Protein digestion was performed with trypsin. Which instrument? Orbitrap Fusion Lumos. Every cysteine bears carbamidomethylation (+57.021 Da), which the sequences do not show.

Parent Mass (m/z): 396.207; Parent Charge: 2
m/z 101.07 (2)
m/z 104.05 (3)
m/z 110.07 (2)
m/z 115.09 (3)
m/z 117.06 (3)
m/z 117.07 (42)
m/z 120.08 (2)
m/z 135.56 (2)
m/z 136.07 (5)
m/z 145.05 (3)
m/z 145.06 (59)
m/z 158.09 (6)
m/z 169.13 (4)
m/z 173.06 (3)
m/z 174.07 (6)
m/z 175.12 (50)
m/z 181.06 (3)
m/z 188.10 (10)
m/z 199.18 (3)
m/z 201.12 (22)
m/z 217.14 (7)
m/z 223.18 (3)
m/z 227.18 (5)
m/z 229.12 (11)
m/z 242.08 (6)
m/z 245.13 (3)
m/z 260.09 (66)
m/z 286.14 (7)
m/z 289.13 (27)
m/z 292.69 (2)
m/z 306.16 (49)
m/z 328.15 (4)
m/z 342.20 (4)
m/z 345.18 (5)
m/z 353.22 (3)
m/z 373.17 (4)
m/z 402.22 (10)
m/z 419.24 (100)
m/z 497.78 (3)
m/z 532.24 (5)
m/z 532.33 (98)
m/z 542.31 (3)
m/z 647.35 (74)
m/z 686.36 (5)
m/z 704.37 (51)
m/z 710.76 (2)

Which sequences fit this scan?
SGDLLMR 99%

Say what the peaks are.
419.24 is y3, 532.33 is y4, 647.35 is y5, 260.09 is b3, 145.06 is b2, 704.37 is y6, 175.12 is y1, 306.16 is y2, 117.07 is a2, 289.13 is y2-NH3, 201.12 is internal-DL-CO, 229.12 is internal-DL, 402.22 is y3-NH3, 286.14 is internal-GDL, 217.14 is internal-LM-CO, 158.09 is y1-NH3, 242.08 is b3-H2O, 686.36 is y6-H2O, 345.18 is a4, 227.18 is internal-LL, 342.20 is internal-DLL, 373.17 is b4, 104.05 is imm(M), 245.13 is internal-LM, 199.18 is internal-LL-CO, 173.06 is internal-GD

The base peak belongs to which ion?
The annotation at m/z 419.24 is y3, which stands for the last 3 residues (LMR), charge 1+.

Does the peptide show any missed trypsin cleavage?
No, none.